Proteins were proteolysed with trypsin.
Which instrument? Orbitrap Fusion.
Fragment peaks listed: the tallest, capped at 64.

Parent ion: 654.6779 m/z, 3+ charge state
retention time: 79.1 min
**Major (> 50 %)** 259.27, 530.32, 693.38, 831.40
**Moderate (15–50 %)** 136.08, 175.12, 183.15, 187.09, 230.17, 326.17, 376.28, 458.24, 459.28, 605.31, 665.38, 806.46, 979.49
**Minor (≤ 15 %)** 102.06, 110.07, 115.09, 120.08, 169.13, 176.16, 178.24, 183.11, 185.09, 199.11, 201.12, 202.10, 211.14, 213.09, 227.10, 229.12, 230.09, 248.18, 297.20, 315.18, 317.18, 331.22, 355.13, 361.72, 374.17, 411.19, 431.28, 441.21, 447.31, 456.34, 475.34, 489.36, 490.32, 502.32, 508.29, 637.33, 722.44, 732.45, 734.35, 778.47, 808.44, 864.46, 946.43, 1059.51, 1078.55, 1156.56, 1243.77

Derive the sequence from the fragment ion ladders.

Precursor m/z 654.6779 at 3+ works out to 1961.012 Da neutral mass.

y ladder from the C-terminus, baseline water + proton = 19.018:
y1 175.12: +156.10 = R
y ion 458.24: +283.12 = perhaps P + W (order unknown)
y ion 605.31: +147.07 = F
y ion 734.35: +129.04 = E
y ion 831.40: +97.05 = P
y ion 946.43: +115.03 = D
y ion 1059.51: +113.08 = L/I
y ion 1156.56: +97.05 = P
Between the last y ion and the whole peptide (MH+): 805.46 = residues left unassigned

b series, read from the N-terminus, beginning at a proton (1.007):
b1 331.22: +330.21 = T with the terminal +229.16
b ion 459.28: +128.06 = perhaps Q, or A + G (order unknown)
b ion 530.32: +71.04 = A
b ion 693.38: +163.06 = Y
b ion 806.46: +113.08 = L/I

That gives (tmt)-T[gap 128.06]AYLPLDPEF[gap 283.12]R; these steps do not settle the rest. Each L may be isoleucine.

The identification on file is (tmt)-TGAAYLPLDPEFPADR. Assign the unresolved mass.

GA accounts for the 128.06 gap (calc. 128.059).
PAD accounts for the 283.12 gap (calc. 283.117).
Total: 1961.010 Da calculated, 1961.012 Da from the precursor.

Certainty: 99%
Peak labels: 831.40 -> y7 | 693.38 -> b5 | 530.32 -> b4 | 806.46 -> b6 | 230.17 -> cleaved tag | 136.08 -> imm Y | 175.12 -> y1 | 665.38 -> a5 | 605.31 -> y5 | 326.17 -> int PLD | 459.28 -> b3 | 183.15 -> int LP-28 | 458.24 -> y4 | 120.08 -> imm F | 1156.56 -> y10 | 227.10 -> int PE | 441.21 -> y4-17 | 946.43 -> y8 | 734.35 -> y6 | 502.32 -> a4 | 778.47 -> a6 | 211.14 -> int LP | 199.11 -> int PE-28 | 102.06 -> imm E | 1059.51 -> y9 | 431.28 -> a3 | 331.22 -> b1 | 229.12 -> int LD | 201.12 -> int LD-28 | 213.09 -> int DP | 185.09 -> int DP-28 | 374.17 -> int PEF